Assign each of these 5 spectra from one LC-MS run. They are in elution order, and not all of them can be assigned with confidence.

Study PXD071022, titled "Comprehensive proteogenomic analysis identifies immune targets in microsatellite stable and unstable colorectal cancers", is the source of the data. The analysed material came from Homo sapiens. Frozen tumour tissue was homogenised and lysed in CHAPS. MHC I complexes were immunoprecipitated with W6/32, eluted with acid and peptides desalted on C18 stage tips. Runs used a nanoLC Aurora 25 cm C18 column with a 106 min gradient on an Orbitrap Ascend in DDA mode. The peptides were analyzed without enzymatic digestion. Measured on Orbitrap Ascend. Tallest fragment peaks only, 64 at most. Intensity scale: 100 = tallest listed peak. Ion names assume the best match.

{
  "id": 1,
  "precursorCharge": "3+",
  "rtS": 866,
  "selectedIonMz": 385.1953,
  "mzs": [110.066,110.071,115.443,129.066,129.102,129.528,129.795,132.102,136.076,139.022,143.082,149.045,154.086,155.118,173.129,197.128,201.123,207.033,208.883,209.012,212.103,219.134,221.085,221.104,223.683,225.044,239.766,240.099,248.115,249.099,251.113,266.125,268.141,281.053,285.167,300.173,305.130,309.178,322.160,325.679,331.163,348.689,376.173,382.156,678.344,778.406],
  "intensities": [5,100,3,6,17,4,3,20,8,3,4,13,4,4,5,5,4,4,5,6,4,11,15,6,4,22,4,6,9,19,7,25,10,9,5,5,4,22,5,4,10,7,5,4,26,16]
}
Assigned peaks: no assignments
Ranking: unknown

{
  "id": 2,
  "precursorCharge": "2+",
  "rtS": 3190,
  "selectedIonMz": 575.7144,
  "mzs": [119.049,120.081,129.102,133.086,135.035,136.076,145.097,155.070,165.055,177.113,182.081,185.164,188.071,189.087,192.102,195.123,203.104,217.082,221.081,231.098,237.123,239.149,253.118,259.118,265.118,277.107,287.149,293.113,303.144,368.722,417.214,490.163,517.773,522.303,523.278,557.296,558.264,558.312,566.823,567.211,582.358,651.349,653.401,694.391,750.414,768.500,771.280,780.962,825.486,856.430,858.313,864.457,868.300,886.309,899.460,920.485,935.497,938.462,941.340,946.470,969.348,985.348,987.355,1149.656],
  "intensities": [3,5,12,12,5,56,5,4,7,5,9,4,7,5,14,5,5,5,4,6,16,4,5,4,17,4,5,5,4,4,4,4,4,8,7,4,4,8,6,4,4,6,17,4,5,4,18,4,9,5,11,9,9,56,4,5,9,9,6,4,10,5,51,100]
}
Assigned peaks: no assignments
Ranking: no confident match
Seems to contain ions of: SEANVERLYA/2 at m/z 576.29, with 217.082: b2, 253.118: y2, 522.303: y4, 651.349: y5, 750.414: y6, 864.457: y7, 899.460: b8, 935.497: y8

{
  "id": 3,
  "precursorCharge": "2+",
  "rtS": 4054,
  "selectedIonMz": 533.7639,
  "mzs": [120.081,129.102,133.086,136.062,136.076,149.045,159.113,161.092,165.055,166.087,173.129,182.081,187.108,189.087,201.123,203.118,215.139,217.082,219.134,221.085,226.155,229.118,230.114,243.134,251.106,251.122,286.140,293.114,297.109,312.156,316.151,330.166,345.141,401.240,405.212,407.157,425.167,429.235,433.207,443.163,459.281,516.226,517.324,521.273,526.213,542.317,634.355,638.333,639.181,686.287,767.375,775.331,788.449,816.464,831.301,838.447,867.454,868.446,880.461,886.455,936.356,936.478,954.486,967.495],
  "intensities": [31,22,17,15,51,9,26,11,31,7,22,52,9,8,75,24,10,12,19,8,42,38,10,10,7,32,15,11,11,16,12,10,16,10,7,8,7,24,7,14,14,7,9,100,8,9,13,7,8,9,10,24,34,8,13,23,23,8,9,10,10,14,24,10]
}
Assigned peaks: no assignments
Ranking: unknown

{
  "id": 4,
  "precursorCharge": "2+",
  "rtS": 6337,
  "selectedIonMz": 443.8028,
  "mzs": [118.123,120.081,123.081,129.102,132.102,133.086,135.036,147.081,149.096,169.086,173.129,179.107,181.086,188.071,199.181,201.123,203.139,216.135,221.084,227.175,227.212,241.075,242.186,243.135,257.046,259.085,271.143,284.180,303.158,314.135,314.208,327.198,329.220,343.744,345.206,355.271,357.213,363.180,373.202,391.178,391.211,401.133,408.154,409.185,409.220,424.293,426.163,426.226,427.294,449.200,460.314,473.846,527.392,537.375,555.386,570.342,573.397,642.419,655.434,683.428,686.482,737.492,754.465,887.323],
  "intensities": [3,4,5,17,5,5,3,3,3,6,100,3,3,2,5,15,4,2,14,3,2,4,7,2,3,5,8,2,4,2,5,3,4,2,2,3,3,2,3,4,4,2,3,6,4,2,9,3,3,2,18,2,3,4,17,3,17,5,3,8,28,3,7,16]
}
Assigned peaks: 132.102: y1, 173.129: a2, 201.123: b2, 216.135: int. KS, 227.175: y2-H2O, 242.186: int. LK, 314.208: b3, 329.220: int. LKS, 343.744: y6^2+, 355.271: int. LLK, 427.294: b4, 460.314: y4, 527.392: a5, 537.375: b5-H2O, 555.386: b5, 573.397: y5, 642.419: b6, 686.482: y6, 737.492: b7-H2O
Ranking: {"SLLLKSLL": "60%", "SLILISKL": "25%", "TVLIIKSL": "5%"}

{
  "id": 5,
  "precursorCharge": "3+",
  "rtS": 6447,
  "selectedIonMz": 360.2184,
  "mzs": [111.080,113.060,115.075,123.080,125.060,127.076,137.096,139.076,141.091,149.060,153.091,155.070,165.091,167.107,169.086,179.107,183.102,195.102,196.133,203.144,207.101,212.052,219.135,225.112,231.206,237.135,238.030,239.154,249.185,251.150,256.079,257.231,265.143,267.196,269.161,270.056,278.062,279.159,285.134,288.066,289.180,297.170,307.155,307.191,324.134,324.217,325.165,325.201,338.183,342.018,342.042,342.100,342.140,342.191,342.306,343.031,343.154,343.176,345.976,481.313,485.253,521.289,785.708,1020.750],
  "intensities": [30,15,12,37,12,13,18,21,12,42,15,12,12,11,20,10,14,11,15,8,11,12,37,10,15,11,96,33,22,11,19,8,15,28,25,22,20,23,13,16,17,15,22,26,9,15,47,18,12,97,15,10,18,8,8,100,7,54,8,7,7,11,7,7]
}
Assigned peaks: 251.150: y2-H2O, 269.161: y2, 338.183: b3, 481.313: y4, 485.253: b4
Ranking: {"SLHFLIVHL": "65%"}